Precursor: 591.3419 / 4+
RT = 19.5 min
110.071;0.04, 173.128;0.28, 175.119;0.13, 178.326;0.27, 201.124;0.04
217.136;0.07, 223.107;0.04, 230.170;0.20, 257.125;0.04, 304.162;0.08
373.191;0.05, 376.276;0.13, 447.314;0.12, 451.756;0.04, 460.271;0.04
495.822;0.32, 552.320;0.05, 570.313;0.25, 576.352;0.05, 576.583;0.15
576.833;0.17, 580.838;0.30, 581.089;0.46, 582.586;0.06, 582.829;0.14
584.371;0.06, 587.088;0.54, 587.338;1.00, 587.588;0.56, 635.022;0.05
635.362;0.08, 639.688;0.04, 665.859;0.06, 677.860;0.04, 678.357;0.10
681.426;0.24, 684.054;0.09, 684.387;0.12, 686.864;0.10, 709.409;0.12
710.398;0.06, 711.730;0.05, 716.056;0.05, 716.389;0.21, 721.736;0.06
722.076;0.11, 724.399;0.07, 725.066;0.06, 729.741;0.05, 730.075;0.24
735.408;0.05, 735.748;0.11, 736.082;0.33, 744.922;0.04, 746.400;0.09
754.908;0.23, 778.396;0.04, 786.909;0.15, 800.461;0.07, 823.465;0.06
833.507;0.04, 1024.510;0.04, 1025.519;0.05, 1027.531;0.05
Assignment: RRPRPPNAPSQDGK[TMT6plex]EAK[TMT6plex]
Confidence: 0.99
Mods: a TMT 6/10/11-plex tag on K14 and a TMT 6/10/11-plex tag on K17
Molecular formula: C95[13C]8H174N32[15N]2O29
Theoretical neutral mass: 2361.3395 Da
Explained intensity: 43%
Bonds covered: 8 of 16
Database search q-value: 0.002
Protein match: Y-box-binding protein 3 (YBX3, P16989)
Location: 337-353
Order not shown by the fragments: P3-N7, P9-D12, G13-K14
Peak identities:
376.276 y1
447.314 y2
576.352 y3
495.822 y5²⁺
709.409 y9²⁺
744.922 y10²⁺
684.054 y15³⁺
736.082 y16³⁺
552.320 y16⁴⁺
686.864 b12²⁺
677.860 b12-H2O²⁺
678.357 b12-NH3²⁺
587.088 prec-NH3⁴⁺
230.170 intact tag
587.338 prec-NH3⁴⁺ M+1
587.588 prec-NH3⁴⁺ M+2
684.387 y15³⁺ M+1

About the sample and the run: Sample from Homo sapiens. Sample conditions: material: cultured cells. Proteins were subjected to digestion with trypsin. Measured on Orbitrap Fusion Lumos (HCD).